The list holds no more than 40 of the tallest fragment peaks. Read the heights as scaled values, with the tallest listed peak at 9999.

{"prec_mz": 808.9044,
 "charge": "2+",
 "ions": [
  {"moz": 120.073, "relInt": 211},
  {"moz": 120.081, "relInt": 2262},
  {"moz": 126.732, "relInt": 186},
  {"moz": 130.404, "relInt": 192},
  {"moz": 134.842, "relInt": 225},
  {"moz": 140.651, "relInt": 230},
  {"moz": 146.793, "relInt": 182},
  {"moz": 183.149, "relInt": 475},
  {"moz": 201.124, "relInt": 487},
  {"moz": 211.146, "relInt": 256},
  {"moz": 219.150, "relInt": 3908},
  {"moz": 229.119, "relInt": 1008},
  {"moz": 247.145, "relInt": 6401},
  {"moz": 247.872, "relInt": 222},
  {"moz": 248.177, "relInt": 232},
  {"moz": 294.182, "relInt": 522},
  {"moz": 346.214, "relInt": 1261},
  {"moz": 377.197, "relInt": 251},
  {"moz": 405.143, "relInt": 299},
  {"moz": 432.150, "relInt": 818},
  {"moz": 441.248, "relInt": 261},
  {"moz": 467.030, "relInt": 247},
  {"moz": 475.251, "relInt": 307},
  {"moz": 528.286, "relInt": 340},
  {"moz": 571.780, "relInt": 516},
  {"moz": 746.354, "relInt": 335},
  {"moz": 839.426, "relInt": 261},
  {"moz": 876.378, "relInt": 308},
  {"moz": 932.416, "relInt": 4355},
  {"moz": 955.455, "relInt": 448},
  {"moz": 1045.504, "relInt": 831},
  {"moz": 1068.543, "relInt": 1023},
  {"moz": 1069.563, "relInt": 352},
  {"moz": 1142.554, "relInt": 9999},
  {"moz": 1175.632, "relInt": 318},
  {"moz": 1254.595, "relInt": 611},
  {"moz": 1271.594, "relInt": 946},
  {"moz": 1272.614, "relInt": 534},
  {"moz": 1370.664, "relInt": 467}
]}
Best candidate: VFVEPIGEW[Dioxidation]SFFK (prob. 90%)
Modifications: dioxidation on W9
Theoretical neutral mass: 1615.7922 Da
Share of listed intensity explained: 84%
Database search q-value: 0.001
Measured neutral mass: 1615.794 Da
Order not shown by the fragments: V1-F2, G7-E8, F12-K13
Peak assignments:
ion	m/z
y2+	294.182
y3+	441.248
y4+	528.286
y5+	746.354
y7+	932.416
y8+	1045.504
y9+	1142.554
y9++	571.780
y10+	1271.594
y11+	1370.664
b2+	247.145
b3+	346.214
b4+	475.251
a2+	219.150
internal PI-CO	183.149
internal VE-CO	201.124
internal PI	211.146
internal VE	229.119
internal GEW[Dioxidation]	405.143
Imm-F	120.081

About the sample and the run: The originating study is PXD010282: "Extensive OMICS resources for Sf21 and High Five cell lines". Organisms in this study: Spodoptera frugiperda and Trichoplusia ni. Recorded for this sample: strain: High Five; material: cells; extract: tryptic peptides, high pH reversed-phase prefractionated; method: MaxQuant Andromeda peak list, HCD FTMS. Enzymatic digestion was performed using trypsin. Fragment m/z values are singly charged equivalents where a charge could be assigned, and as recorded otherwise.